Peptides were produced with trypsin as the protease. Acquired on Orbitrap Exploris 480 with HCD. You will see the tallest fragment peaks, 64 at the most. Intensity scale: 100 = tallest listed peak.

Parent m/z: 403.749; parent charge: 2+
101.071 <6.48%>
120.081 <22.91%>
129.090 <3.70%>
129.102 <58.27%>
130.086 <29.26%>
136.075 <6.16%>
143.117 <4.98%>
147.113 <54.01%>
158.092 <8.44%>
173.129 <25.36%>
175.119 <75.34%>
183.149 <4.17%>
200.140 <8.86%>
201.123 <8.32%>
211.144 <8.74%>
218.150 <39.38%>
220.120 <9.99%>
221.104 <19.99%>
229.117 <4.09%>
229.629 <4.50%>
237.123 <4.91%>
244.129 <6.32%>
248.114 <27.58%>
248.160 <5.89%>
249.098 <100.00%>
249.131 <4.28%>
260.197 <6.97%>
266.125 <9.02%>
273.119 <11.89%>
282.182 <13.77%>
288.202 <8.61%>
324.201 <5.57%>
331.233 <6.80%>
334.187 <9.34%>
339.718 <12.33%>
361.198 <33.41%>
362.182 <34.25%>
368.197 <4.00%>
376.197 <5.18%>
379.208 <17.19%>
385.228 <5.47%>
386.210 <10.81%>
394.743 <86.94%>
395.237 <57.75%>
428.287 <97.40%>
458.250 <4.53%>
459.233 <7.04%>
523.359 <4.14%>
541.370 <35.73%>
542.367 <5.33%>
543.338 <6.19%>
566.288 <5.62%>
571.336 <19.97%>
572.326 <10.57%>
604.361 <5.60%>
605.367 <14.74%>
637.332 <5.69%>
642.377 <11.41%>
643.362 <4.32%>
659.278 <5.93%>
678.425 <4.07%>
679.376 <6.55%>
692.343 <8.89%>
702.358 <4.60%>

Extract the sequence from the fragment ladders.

The uncharged mass of the precursor at m/z 403.749 (2+) is 805.483 Da.

Reading from the C-terminal end, the y series starts at water plus a proton (19.018):
y1 147.113: +128.095 = K
y2 218.150: +71.037 = A
y3 331.233: +113.083 = L/I
y4 428.287: +97.054 = P
y5 541.370: +113.083 = L/I
y6 678.425: +137.055 = H
Subtracting the last y ion from MH+: 128.07 = Q

From the N-terminus, the b series, with one proton (1.007) as its origin:
b2 266.125: +265.118 = tentatively H + Q, order unknown
b3 379.208: +113.083 = L/I

Record: peptide QHIPLAK, matched; mass 805.481 Da, calculated. Telling L from I takes more than these masses.

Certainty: 0.99
Assigned peaks: 147.113 is y1 +K, 218.150 is y2 +A, 331.233 is y3 +L, 428.287 is y4 +P, 541.370 is y5 +I, 678.425 is y6 +H, 339.718 is y6++, 266.125 is b2 +QH, 379.208 is b3 +I, 129.102 is y1-H2O, 130.086 is y1-NH3, 200.140 is y2-H2O, 201.123 is y2-NH3, 248.114 is b2-H2O, 249.098 is b2-NH3, 361.198 is b3-H2O, 362.182 is b3-NH3, 458.250 is b4-H2O, 459.233 is b4-NH3, 229.629 is b4-H2O++, 571.336 is b5-H2O, 642.377 is b6-H2O, 643.362 is b6-NH3, 101.071 is a1, 394.743 is precursor-H2O++, 395.237 is precursor-NH3++, 183.149 is IP-CO internal, 211.144 is IP internal, 282.182 is PLA internal